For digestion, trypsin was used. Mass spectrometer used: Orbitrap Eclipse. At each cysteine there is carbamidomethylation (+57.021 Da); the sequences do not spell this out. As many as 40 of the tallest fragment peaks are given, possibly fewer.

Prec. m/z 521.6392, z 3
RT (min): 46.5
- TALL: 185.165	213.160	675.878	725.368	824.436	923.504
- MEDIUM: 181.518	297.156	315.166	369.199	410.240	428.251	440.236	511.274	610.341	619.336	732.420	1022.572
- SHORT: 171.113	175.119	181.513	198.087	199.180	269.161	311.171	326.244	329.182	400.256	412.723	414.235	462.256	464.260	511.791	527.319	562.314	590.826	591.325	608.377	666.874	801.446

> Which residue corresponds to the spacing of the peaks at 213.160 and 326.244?
A residue mass of 113.084, that of leucine or isoleucine (L/I), matches the observed gap of 113.084.

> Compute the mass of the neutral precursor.
The expression (m/z − 1.00728) × 3 evaluates to 1561.896 Da.

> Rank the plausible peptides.
VLLGGTVVVDVAAGHR (0.99)

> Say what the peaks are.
[(185.165, "a2"), (675.878, "y14^2+"), (213.160, "b2"), (923.504, "y9"), (824.436, "y8"), (725.368, "y7"), (619.336, "y13^2+"), (511.274, "y5"), (610.341, "y6"), (440.236, "y4"), (732.420, "y15^2+"), (1022.572, "y10"), (315.166, "int GGTV"), (369.199, "y3"), (175.119, "y1"), (591.325, "y12^2+ iso1"), (590.826, "y12^2+"), (329.182, "int LGGT"), (511.791, "y10^2+"), (666.874, "y14-H2O^2+"), (562.314, "y11^2+"), (412.723, "y8^2+"), (326.244, "b3"), (171.113, "int LG"), (462.256, "y9^2+")]

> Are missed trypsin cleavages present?
Count: 0.

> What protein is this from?
Nephrocystin 3-like N-terminal domain-containing protein (CHLRE_13g563700v5, A0A2K3CZ61), residues 1003 to 1018.